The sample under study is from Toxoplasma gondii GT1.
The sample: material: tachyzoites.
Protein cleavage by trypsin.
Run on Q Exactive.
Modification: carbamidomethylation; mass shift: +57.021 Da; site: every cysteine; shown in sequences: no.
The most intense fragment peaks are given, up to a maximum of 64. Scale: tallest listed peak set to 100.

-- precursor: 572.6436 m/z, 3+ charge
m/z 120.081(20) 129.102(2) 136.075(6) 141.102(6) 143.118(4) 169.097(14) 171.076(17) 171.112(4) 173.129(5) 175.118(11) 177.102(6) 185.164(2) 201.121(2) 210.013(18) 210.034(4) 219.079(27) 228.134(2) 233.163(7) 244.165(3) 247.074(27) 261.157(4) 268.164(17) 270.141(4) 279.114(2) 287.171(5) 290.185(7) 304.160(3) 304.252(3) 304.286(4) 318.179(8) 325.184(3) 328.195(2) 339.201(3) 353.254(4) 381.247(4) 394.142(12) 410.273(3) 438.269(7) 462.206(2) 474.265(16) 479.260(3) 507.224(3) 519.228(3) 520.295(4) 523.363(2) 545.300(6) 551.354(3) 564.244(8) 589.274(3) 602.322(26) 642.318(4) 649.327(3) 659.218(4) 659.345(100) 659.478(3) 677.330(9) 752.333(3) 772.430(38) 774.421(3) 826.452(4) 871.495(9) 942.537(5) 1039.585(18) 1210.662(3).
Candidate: DMFIGLPAVIGGAGIER
Posterior probability: 0.99
Error: +0.8 ppm
From protein: L-lactate dehydrogenase (TGGT1_232350, A0A125YWC8)
Position in protein: 280-296
Neutral mass: 1714.909 Da
Order taken from the database: D1-M2, G14-I15
Assigned peaks:
m/z 120.081(20)[imm. F] 129.102(2)[?] 136.075(6)[?] 141.102(6)[int(PA-CO)] 143.118(4)[int(IG-CO)] 169.097(14)[int(PA)] 171.076(17)[?] 171.112(4)[int(IG)] 173.129(5)[?] 175.118(11)[y1] 177.102(6)[?] 185.164(2)[?] 201.121(2)[?] 210.013(18)[?] 210.034(4)[?] 219.079(27)[a2] 228.134(2)[int(IGG)] 233.163(7)[int(FI-CO)] 244.165(3)[?] 247.074(27)[b2] 261.157(4)[int(FI)] 268.164(17)[int(GLP)] 270.141(4)[?] 279.114(2)[int(MF)] 287.171(5)[?] 290.185(7)[?] 304.160(3)[y2] 304.252(3)[?] 304.286(4)[?] 318.179(8)[int(FIG)] 325.184(3)[?] 328.195(2)[?] 339.201(3)[int(GLPA)] 353.254(4)[?] 381.247(4)[int(IGLP)] 394.142(12)[b3] 410.273(3)[?] 438.269(7)[int(PAVIG)] 462.206(2)[?] 474.265(16)[y4] 479.260(3)[?] 507.224(3)[b4] 519.228(3)[?] 520.295(4)[y11++] 523.363(2)[?] 545.300(6)[y5] 551.354(3)[?] 564.244(8)[b5] 589.274(3)[?] 602.322(26)[y6] 642.318(4)[y7-NH3] 649.327(3)[?] 659.218(4)[?] 659.345(100)[y7] 659.478(3)[?] 677.330(9)[b6] 752.333(3)[?] 772.430(38)[y8] 774.421(3)[?] 826.452(4)[?] 871.495(9)[y9] 942.537(5)[y10] 1039.585(18)[y11] 1210.662(3)[?].